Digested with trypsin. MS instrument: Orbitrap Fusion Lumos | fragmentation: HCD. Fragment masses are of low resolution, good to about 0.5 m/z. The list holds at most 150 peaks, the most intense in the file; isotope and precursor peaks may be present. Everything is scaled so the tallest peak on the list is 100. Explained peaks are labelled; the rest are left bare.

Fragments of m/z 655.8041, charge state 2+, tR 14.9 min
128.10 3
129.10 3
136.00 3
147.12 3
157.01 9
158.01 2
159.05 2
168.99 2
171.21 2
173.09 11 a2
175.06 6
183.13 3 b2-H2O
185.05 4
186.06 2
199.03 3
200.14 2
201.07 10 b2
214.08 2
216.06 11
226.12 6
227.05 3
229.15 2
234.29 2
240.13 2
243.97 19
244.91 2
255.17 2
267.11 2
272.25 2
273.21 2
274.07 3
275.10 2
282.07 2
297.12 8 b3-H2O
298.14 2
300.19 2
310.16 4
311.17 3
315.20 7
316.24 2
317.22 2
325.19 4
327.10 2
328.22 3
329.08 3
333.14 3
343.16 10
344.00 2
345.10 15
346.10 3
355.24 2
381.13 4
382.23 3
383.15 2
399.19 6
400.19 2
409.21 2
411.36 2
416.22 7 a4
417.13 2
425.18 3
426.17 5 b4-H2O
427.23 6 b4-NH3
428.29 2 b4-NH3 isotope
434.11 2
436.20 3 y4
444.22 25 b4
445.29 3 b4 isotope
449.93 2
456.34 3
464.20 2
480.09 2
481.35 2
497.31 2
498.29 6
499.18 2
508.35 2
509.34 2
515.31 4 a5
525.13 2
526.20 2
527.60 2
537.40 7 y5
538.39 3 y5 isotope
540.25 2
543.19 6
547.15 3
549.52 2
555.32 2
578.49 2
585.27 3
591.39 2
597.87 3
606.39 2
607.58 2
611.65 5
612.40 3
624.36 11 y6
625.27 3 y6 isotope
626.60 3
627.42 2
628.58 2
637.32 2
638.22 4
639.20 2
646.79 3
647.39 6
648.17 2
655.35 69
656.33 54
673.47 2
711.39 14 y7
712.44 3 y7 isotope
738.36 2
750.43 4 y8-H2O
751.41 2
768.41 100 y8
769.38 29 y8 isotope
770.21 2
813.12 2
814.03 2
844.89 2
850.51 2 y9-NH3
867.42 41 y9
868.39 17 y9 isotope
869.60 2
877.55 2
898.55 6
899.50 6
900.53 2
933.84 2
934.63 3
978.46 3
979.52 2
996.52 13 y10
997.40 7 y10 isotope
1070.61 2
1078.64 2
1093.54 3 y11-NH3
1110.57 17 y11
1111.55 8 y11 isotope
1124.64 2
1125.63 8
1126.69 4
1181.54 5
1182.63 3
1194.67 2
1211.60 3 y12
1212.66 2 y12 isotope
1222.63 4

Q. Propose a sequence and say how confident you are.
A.
#1 VTNEVGSSTCSAR, probability 99%

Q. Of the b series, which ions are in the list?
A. b2 and b4.

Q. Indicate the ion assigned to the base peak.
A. What appears at m/z 768.41 is y8, namely the last 8 residues (GSSTCSAR), charge 1+.